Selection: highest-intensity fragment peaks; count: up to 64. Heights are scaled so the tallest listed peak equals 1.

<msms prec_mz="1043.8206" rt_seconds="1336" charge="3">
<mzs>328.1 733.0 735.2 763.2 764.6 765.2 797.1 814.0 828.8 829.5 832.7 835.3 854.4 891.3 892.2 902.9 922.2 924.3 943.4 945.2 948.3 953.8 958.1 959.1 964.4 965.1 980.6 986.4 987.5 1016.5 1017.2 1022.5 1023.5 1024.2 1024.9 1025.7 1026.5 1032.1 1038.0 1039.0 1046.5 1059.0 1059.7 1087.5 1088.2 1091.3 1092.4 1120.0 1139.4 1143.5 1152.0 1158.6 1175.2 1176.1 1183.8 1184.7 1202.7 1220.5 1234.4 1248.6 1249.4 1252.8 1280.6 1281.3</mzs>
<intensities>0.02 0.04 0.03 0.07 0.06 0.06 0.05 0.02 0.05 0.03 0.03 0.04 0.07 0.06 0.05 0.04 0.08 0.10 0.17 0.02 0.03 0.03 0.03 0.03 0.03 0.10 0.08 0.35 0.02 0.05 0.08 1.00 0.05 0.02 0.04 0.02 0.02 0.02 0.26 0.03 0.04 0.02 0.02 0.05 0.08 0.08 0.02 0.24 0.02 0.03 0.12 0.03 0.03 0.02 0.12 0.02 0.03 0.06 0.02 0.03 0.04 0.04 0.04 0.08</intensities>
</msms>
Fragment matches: y24²⁺ at 1281.3, b7 at 924.3, b19²⁺ at 1120.0, b20²⁺ +K at 1183.8, y10-NH3 at 1022.5, prec-H2O³⁺ at 1038.0, y10-NH3 isotope at 1023.5
Peptide call: C[+57.0215]TM[+15.9949]C[+57.0215]RAQRPSGTIITEDPFKSGSSDVGR, probability 90%
Mods: carbamidomethylation on C1, oxidation on M3 and carbamidomethylation on C4 | Molecular formula: C126H209N41O46S3 | Precursor mass error: -1.2 ppm | Explained intensity: 40% | Backbone bonds with an ion: 4 of 27 | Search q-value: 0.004

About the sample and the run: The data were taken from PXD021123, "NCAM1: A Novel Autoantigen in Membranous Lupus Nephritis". Species sampled: Homo sapiens. Proteolysis was carried out with trypsin. The instrument in this experiment was Orbitrap Fusion Lumos. Fragments were measured at unit resolution, so match them within 0.5 m/z.